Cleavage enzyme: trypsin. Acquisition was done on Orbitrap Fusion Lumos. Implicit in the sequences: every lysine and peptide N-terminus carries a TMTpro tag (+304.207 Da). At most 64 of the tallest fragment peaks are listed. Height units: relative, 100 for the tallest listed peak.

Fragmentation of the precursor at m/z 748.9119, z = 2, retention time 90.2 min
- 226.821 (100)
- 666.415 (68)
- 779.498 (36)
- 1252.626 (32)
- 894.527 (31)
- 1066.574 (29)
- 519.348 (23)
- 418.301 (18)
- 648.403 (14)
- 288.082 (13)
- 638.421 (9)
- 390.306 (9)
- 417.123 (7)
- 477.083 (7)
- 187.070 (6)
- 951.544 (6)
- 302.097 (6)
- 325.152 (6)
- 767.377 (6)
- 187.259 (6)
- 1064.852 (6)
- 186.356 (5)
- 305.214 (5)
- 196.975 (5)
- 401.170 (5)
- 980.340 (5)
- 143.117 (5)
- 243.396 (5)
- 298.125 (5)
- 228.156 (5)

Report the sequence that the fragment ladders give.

The precursor at m/z 748.9119, charge 2+, has a neutral mass of 1495.809 Da.

Starting from a proton (1.007), the b series reads from the N-terminus:
b1 418.301: +417.294 = L/I with the terminal +304.21
b2 519.348: +101.047 = T
b3 666.415: +147.067 = F
b4 779.498: +113.083 = L/I
b5 894.527: +115.029 = D
b6 951.544: +57.017 = G
b7 1066.574: +115.030 = D
b9 1252.626: +186.052 = perhaps A + D, or E + G (order unknown)
Difference between MH+ less water and the last b ion: 226.18 = possibly L/I + L/I

These steps get as far as LTFLDGD{186.052}{226.18}, leaving the gaps open. Read L as L or I.

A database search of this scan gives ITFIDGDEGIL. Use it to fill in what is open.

EG accounts for the 186.052 gap (calc. 186.064).
IL accounts for the 226.18 gap (calc. 226.168).
Total: 1495.809 Da calculated, 1495.809 Da from the precursor.

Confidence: confident, 99%
Explained peaks:
187.070  int. EG
288.082  int. DGD
302.097  int. GDE
305.214  tag ion
390.306  a(1)
401.170  int. IDGD
417.123  int. DGDE
418.301  b(1)
519.348  b(2)
638.421  a(3)
648.403  b(3)-H2O
666.415  b(3)
779.498  b(4)
894.527  b(5)
951.544  b(6)
1066.574  b(7)
1252.626  b(9)